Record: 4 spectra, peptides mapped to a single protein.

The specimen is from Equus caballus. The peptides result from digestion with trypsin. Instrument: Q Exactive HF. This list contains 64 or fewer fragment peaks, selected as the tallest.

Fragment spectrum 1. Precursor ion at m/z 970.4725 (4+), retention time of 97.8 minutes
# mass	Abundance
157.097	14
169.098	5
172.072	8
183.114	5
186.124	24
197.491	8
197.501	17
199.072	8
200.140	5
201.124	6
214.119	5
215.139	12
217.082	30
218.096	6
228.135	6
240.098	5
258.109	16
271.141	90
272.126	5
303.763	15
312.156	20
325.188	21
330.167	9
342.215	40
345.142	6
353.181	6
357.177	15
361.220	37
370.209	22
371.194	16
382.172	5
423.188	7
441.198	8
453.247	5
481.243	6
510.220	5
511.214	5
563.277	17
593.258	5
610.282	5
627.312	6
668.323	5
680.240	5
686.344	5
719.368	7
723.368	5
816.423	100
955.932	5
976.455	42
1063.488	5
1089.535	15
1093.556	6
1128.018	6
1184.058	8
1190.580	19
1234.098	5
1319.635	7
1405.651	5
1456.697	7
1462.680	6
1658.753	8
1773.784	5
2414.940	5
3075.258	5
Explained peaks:
157.097 b(2)
172.072 int(GN)
183.114 int(LS-18)
186.124 int(NV-28)
199.072 int(SE-18)
200.140 int(VQ-28)
201.124 int(LS)
214.119 int(NV)
215.139 int(TL)
217.082 int(SE)
228.135 int(VQ)
240.098 int(QE-18)
258.109 int(QE)
271.141 b(3)
312.156 int(ELS-18)
330.167 int(ELS)
342.215 a(4)
345.142 int(SEQ)
353.181 b(4)-17
357.177 int(VQE)
361.220 y(3)
370.209 b(4)
371.194 int(QEL)
481.243 b(5)-17
563.277 y(5)
610.282 b(6)-17
627.312 b(6)
719.368 y(7)
723.368 b(7)-17
816.423 y(8)
955.932 y(17)^2+
976.455 y(9)
1089.535 y(10)
1184.058 y(21)^2+
1190.580 y(11)
1319.635 y(12)
1405.651 y(25)^2+
1456.697 y(13)
1658.753 y(15)
1773.784 y(16)
What it could be:
1) VGNVQELSELSEQVLETLHDAMHETLC(cam)PGVSDVSR 99%

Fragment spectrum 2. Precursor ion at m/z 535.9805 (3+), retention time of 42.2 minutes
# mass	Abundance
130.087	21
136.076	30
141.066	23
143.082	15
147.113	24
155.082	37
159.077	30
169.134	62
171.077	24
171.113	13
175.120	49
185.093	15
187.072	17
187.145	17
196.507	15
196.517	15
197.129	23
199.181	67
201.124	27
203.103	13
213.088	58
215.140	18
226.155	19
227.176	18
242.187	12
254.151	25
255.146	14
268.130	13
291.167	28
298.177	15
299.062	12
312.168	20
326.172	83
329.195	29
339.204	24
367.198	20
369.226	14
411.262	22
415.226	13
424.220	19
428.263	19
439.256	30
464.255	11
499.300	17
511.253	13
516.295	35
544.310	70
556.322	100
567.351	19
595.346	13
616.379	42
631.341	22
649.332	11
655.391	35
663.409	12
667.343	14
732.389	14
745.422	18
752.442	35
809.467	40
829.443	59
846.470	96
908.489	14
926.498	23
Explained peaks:
130.087 y(1)-17
147.113 y(1)
242.187 b(2)
291.167 y(3)
415.226 y(9)^2+
544.310 y(6)
567.351 b(5)
631.341 y(7)
663.409 b(6)-17
732.389 y(8)
829.443 y(9)
908.489 y(10)-18
926.498 y(10)
What it could be:
1) LKPDLLPPTSPGVGSK 99%

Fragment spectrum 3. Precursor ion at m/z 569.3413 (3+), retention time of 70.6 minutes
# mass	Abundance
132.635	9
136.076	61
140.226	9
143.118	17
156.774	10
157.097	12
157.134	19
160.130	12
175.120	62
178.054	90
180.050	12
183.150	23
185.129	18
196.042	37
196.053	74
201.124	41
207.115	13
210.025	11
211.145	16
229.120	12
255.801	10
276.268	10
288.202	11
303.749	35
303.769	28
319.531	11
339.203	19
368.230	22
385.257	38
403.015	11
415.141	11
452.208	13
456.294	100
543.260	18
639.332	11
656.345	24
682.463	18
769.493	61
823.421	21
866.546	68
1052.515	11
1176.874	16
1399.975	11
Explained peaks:
157.134 a(2)
175.120 y(1)
185.129 b(2)
288.202 y(2)
339.203 int(PLQ)
368.230 y(3)-17
385.257 y(3)
456.294 y(4)
543.260 int(PLQGM(ox))
656.345 int(PLQGM(ox)L)
682.463 y(6)
769.493 y(7)
866.546 y(8)
What it could be:
1) IAPLQGM(ox)LPSLLAPLR 99%

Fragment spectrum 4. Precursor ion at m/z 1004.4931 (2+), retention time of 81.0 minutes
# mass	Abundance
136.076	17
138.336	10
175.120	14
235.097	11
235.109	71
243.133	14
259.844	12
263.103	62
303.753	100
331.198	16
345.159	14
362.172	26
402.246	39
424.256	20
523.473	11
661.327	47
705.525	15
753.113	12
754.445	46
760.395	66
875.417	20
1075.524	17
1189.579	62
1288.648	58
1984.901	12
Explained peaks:
175.120 y(1)
235.109 a(2)
263.103 b(2)
345.159 int(VMN)
362.172 b(3)
402.246 y(3)
661.327 y(6)
760.395 y(7)
875.417 y(8)
1075.524 y(10)
1189.579 y(11)
1288.648 y(12)
What it could be:
1) DFVMNIVNSLDVGSDNIR 99%

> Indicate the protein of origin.
Collagen alpha-3(VI) chain (COL6A3, A0A5F5PTP6).